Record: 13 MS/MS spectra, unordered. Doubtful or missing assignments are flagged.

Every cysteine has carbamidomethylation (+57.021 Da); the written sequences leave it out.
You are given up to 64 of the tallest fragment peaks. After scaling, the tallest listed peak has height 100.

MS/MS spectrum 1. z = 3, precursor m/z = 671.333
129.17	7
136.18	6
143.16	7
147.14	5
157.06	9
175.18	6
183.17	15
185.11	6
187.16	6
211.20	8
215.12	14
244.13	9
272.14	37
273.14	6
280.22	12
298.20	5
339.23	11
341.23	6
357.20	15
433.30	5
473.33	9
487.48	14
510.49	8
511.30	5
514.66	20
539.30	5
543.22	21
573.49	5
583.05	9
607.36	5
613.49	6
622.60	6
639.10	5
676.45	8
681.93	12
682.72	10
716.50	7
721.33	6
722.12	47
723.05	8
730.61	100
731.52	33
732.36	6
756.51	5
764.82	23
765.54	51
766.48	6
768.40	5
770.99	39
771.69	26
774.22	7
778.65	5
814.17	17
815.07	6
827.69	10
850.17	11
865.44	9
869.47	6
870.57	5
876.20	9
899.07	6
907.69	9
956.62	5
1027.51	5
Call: SSSPLPTVQLHPQS[Phospho]PTAGK
ID confidence: 0.95
Marked peaks: 473.33 = y5; 768.40 = y7; 865.44 = y8; 433.30 = y8++; 770.99 = y14++; 514.66 = y14+++; 827.69 = y15++; 876.20 = y16++; 175.18 = b2; 187.16 = y2-NH3; 272.14 = y6-H3PO4++; 573.49 = y11-H3PO4++; 778.65 = y15-H3PO4++; 157.06 = b2-H2O; 244.13 = b3-H2O; 341.23 = b4-H2O; 721.33 = b14-H3PO4++

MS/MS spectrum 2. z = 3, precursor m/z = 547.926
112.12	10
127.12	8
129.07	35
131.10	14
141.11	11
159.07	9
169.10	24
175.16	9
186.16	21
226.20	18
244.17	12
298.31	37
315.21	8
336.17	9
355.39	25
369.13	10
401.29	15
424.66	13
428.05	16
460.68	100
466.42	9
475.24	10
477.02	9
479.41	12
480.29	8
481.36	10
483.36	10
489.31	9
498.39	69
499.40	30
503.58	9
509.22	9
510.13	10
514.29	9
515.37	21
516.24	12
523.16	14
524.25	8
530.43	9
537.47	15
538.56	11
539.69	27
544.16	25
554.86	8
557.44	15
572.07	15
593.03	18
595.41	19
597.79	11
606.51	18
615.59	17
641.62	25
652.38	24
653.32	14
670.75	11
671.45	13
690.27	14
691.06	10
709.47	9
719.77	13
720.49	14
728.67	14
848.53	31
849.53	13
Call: ANESS[Phospho]PKPVGPPPER
ID confidence: 0.90
Not ruled out: ANES[Phospho]SPKPVGPPPER (0.10)
These differ only in where the modification sits.
Marked peaks (first sequence): 175.16 = y1; 401.29 = y3; 498.39 = y4; 595.41 = y5; 298.31 = y5++; 652.38 = y6; 848.53 = y8; 537.47 = y10++; 186.16 = b2; 315.21 = b3; 615.59 = y12-H3PO4++; 169.10 = b2-NH3; 499.40 = y4 iso1; 849.53 = y8 iso1

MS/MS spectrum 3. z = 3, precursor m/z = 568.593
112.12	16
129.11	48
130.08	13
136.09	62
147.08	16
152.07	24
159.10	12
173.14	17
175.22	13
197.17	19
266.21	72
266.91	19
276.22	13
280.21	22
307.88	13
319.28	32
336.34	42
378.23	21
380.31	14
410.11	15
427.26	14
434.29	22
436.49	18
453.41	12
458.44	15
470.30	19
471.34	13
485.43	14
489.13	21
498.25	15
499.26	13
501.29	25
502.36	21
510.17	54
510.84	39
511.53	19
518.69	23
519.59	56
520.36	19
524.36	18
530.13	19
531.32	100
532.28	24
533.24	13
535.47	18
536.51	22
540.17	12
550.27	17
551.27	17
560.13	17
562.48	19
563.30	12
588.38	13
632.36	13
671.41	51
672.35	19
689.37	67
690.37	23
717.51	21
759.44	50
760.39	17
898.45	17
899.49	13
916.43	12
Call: YKNS[Phospho]LETVGTPDSGR
ID confidence: 0.95
Marked peaks: 175.22 = y1; 319.28 = y3; 434.29 = y4; 531.32 = y5; 266.21 = y5++; 632.36 = y6; 689.37 = y7; 510.17 = y10++; 916.43 = b7; 588.38 = b5-H3PO4; 717.51 = b6-H3PO4; 378.23 = a3; 136.09 = Y immonium; 532.28 = y5 iso1; 690.37 = y7 iso1

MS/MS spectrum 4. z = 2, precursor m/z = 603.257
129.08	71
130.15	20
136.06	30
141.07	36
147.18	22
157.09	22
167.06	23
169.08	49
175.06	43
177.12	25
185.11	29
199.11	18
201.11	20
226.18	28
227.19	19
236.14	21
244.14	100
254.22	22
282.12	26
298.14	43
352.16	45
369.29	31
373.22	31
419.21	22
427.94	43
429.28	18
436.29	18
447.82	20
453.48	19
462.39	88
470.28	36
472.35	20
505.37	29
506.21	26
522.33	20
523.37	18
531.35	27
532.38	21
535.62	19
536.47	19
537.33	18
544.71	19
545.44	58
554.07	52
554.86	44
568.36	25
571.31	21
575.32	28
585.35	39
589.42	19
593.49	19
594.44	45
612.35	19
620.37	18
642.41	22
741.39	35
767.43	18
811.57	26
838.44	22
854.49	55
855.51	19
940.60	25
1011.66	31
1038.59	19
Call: S[Phospho]LANKGAQT[Phospho]R
ID confidence: 0.70
Marked peaks: 175.06 = y1; 612.35 = y5; 854.49 = y7; 427.94 = y7++; 1038.59 = y9; 352.16 = b3; 157.09 = y1-H2O; 642.41 = y6-H3PO4; 940.60 = y9-H3PO4; 254.22 = b3-H3PO4; 554.07 = parent-H3PO4++; 594.44 = parent-H2O++; 855.51 = y7 iso1

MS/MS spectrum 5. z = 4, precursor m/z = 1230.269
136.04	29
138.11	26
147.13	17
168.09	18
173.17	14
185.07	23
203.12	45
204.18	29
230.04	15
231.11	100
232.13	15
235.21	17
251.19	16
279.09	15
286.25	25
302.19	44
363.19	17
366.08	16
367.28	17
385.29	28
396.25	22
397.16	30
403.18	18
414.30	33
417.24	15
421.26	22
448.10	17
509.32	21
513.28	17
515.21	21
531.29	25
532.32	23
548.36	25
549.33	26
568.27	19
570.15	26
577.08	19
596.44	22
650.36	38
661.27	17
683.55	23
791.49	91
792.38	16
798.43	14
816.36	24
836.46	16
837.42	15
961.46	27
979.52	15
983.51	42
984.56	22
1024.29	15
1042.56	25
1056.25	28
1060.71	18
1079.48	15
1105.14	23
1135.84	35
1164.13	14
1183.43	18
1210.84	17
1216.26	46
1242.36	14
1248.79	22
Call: not identified

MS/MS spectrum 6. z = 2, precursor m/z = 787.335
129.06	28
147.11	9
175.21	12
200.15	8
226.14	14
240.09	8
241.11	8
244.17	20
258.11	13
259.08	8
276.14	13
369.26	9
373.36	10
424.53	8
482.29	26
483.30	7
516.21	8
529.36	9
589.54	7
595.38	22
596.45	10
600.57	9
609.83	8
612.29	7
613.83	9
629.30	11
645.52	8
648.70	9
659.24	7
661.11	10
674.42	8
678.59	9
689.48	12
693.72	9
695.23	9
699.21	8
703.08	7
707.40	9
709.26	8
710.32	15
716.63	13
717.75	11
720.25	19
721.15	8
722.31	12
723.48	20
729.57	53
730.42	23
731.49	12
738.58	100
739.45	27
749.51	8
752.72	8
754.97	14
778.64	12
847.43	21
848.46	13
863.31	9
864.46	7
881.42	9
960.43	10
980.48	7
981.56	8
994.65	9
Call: EEQELHDIHS[Phospho]TR
ID confidence: 0.85
Not ruled out: EEQELHDIHST[Phospho]R (0.10)
These differ only in where the modification sits.
Marked peaks (first sequence): 175.21 = y1; 276.14 = y2; 516.21 = b4; 629.30 = b5; 881.42 = b7; 994.65 = b8; 258.11 = y2-H2O; 482.29 = y4-H3PO4; 595.38 = y5-H3PO4; 710.32 = y6-H3PO4; 847.43 = y7-H3PO4; 424.53 = y7-H3PO4++; 960.43 = y8-H3PO4; 241.11 = b2-H2O; 369.26 = b3-H2O; 612.29 = b5-NH3; 863.31 = b7-H2O; 738.58 = parent-H3PO4++; 778.64 = parent-H2O++; 483.30 = y4-H3PO4 iso1; 596.45 = y5-H3PO4 iso1; 848.46 = y7-H3PO4 iso1

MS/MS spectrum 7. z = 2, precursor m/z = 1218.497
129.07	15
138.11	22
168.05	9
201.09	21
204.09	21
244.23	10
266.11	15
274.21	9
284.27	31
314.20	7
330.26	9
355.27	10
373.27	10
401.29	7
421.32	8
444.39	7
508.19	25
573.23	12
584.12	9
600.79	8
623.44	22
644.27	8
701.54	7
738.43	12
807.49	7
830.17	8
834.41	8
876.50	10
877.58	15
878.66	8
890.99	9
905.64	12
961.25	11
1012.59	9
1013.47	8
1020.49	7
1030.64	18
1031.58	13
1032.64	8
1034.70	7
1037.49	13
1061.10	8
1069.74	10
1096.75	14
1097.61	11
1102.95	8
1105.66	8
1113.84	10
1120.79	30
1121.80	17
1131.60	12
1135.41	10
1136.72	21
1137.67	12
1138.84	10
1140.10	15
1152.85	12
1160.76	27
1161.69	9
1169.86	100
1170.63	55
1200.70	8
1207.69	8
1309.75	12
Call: AEAEENEKETAVST[Phospho]EDDSHHK
ID confidence: 0.50
Not ruled out: AEAEENEKETAVS[Phospho]TEDDSHHK (0.45)
These differ only in where the modification sits.
Marked peaks (first sequence): 284.27 = y2; 421.32 = y3; 508.19 = y4; 623.44 = y5; 738.43 = y6; 1135.41 = y9; 201.09 = b2; 401.29 = b4; 644.27 = b6; 1030.64 = b9; 1131.60 = b10; 129.07 = y1-H2O; 1037.49 = y9-H3PO4; 1207.69 = y11-H3PO4; 1069.74 = y19-H3PO4++; 1012.59 = b9-H2O; 1096.75 = b20-H3PO4++; 244.23 = a3; 373.27 = a4; 1169.86 = parent-H3PO4++; 1031.58 = b9 iso1

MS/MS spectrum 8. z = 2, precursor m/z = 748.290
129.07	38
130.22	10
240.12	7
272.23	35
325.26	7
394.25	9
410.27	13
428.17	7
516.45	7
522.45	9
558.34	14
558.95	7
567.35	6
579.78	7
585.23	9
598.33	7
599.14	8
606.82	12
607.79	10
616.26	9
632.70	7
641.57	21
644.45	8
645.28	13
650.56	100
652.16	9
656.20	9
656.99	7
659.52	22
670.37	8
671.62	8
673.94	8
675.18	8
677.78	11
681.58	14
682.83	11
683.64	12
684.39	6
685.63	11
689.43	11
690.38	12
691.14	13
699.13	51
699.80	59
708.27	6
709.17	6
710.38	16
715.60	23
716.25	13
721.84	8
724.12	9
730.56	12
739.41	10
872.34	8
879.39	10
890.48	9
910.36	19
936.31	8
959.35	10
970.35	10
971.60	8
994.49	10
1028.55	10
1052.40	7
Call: S[Phospho]PGSVSTHHSS[Phospho]PR
ID confidence: 0.65
Not ruled out: SPGSVSTHHS[Phospho]S[Phospho]PR (0.25); S[Phospho]PGSVSTHHS[Phospho]SPR (0.10)
These differ only in where the modification sits.
Marked peaks (first sequence): 272.23 = y2; 970.35 = b9; 428.17 = y4-H3PO4; 645.28 = y5-H2O; 890.48 = y8-H3PO4; 410.27 = b5-H3PO4; 598.33 = b7-H3PO4; 872.34 = b9-H3PO4; 959.35 = b10-H3PO4; 616.26 = y11++ or y12-H3PO4++; 699.13 = parent-H3PO4++; 739.41 = parent-H2O++

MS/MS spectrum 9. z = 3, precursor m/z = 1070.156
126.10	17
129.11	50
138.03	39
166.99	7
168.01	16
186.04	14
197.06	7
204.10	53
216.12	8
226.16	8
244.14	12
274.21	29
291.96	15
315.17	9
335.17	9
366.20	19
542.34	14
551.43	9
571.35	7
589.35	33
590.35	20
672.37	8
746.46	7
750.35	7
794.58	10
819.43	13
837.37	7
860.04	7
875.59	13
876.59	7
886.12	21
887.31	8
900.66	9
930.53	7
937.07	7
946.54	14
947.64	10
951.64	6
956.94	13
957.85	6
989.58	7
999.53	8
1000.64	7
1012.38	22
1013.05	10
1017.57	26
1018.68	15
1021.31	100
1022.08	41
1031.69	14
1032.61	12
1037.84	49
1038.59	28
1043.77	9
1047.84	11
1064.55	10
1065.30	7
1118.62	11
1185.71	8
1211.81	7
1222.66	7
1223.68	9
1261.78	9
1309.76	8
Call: KGEGTTTAEAAPATGSKPDEPGKAGET[Phospho]PSEEK
ID confidence: 0.75
Not ruled out: KGEGTTTAEAAPAT[Phospho]GSKPDEPGKAGETPSEEK (0.05)
These differ only in where the modification sits.
Marked peaks (first sequence): 589.35 = y5; 1012.38 = y19++; 315.17 = b3; 746.46 = b8; 875.59 = b9; 946.54 = b10; 1017.57 = b11; 1185.71 = b13; 886.12 = b19++; 129.11 = y1-H2O; 571.35 = y5-H2O; 672.37 = y6-H3PO4; 819.43 = b18-H2O++; 1261.78 = b27-H3PO4++; 989.58 = a11; 1047.84 = y21-H3PO4++ or y20++; 1037.84 = parent-H3PO4+++; 1064.55 = parent-H2O+++; 876.59 = b9 iso1; 947.64 = b10 iso1; 1018.68 = b11 iso1

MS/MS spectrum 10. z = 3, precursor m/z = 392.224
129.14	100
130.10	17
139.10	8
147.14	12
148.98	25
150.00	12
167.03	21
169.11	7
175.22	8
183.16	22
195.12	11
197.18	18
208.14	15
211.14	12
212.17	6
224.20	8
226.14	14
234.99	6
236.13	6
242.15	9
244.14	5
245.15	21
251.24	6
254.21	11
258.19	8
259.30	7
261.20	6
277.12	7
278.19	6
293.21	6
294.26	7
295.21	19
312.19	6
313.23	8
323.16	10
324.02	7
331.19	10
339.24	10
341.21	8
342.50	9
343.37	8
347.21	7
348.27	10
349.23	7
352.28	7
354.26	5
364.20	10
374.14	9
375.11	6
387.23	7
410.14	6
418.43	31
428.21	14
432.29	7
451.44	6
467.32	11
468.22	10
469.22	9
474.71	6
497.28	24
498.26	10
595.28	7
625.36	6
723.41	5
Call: KIPLKPS[Phospho]PSK
ID confidence: 0.95
Marked peaks: 147.14 = y1; 331.19 = y3; 595.28 = y5; 723.41 = y6; 467.32 = y8++; 242.15 = b2; 129.14 = y1-H2O; 497.28 = y5-H3PO4; 625.36 = y6-H3PO4; 224.20 = b2-H2O; 313.23 = y3-H2O or y6-H3PO4++; 339.24 = b3 or b6++; 418.43 = y8-H3PO4++ or y7++

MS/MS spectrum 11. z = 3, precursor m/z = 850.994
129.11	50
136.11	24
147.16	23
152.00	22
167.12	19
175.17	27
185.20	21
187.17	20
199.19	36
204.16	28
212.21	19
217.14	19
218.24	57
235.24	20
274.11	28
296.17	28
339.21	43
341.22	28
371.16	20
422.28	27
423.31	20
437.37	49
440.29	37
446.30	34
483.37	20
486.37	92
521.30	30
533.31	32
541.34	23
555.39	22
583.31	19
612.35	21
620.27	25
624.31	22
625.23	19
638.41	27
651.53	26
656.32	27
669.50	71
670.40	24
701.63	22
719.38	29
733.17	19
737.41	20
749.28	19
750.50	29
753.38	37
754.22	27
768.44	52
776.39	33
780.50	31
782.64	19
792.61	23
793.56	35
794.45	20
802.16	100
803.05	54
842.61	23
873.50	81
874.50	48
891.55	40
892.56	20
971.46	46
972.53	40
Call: ESPLQT[Phospho]PTEDGSEEPGS[Phospho]ETSDAK
ID confidence: 0.15
Not ruled out: ESPLQTPTEDGS[Phospho]EEPGS[Phospho]ETSDAK (0.10); ESPLQT[Phospho]PTEDGS[Phospho]EEPGSETSDAK (0.10); ESPLQT[Phospho]PTEDGSEEPGSETS[Phospho]DAK (0.05)
These differ only in where the modification sits.
Marked peaks (first sequence): 147.16 = y1; 218.24 = y2; 167.12 = y3++; 521.30 = y5; 971.46 = y9; 486.37 = y9++; 217.14 = b2; 555.39 = b5; 129.11 = y1-H2O; 776.39 = y8-H3PO4; 873.50 = y9-H3PO4; 199.19 = b2-H2O; 296.17 = b3-H2O; 638.41 = b6-H3PO4 or y13-H3PO4++; 719.38 = y7-H3PO4 or b6-NH3

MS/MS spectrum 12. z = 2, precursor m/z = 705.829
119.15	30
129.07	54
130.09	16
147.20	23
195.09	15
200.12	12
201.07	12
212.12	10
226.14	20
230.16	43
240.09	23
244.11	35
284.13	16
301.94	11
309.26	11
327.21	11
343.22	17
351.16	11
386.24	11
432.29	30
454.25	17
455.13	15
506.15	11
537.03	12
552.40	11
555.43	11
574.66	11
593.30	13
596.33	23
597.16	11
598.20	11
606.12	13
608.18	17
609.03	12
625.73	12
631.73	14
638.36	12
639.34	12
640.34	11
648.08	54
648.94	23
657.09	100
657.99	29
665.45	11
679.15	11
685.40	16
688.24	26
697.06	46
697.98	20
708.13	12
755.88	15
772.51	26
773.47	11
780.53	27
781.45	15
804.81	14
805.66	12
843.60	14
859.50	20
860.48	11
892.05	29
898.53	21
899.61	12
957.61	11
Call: EATLGS[Phospho]PKDTSPK
ID confidence: 0.90
Not ruled out: EAT[Phospho]LGSPKDTSPK (0.05)
These differ only in where the modification sits.
Marked peaks (first sequence): 147.20 = y1; 244.11 = y2; 432.29 = y4; 772.51 = y7; 555.43 = y10++; 606.12 = y11++; 201.07 = b2; 639.34 = b6; 129.07 = y1-H2O; 226.14 = y2-H2O; 898.53 = y9-H3PO4; 284.13 = b3-H2O; 454.25 = b5-H2O; 638.36 = b7-H3PO4; 657.09 = parent-H3PO4++; 697.06 = parent-H2O++; 773.47 = y7 iso1; 899.61 = y9-H3PO4 iso1

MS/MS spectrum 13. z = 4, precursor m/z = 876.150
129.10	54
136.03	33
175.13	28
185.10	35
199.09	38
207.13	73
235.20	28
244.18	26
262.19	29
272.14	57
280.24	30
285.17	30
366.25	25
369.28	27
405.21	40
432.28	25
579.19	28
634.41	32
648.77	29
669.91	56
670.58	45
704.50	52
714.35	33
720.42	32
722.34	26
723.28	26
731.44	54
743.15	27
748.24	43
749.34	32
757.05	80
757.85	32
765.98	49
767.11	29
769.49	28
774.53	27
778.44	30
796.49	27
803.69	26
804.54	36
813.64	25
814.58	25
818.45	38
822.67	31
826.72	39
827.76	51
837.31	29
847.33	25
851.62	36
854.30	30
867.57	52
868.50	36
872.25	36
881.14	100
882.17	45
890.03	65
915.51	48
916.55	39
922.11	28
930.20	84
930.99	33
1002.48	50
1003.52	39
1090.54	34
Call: SFSSGLHHSLSSSESLPGS[Phospho]PTHSLSPSPTTPCR
ID confidence: 0.45
Not ruled out: SFSS[Phospho]GLHHSLSSSESLPGSPTHSLSPSPTTPCR (0.10); SFS[Phospho]SGLHHSLSSSESLPGSPTHSLSPSPTTPCR (0.10); SFSSGLHHS[Phospho]LSSSESLPGSPTHSLSPSPTTPCR (0.10)
These differ only in where the modification sits.
Marked peaks (first sequence): 175.13 = y1; 432.28 = y3; 634.41 = y5; 731.44 = y6; 366.25 = y6++; 818.45 = y7; 915.51 = y8; 1002.48 = y9; 670.58 = y12++; 769.49 = y14++; 930.20 = y17++; 235.20 = b2; 579.19 = b6; 722.34 = b14++; 765.98 = b15++; 822.67 = b16++; 796.49 = b23+++; 813.64 = b16-H2O++; 207.13 = a2; 851.62 = parent-H3PO4++++; 1003.52 = y9 iso1

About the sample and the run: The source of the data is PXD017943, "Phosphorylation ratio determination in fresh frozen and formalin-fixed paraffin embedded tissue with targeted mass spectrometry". This one is from Homo sapiens. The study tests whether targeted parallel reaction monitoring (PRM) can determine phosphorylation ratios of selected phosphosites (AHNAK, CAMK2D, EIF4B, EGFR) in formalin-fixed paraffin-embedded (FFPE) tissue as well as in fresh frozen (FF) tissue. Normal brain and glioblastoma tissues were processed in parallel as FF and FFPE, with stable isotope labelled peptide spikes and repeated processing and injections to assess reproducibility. These spectra were measured on Orbitrap Fusion Lumos. The fragment scans are low resolution (about ±0.5 m/z).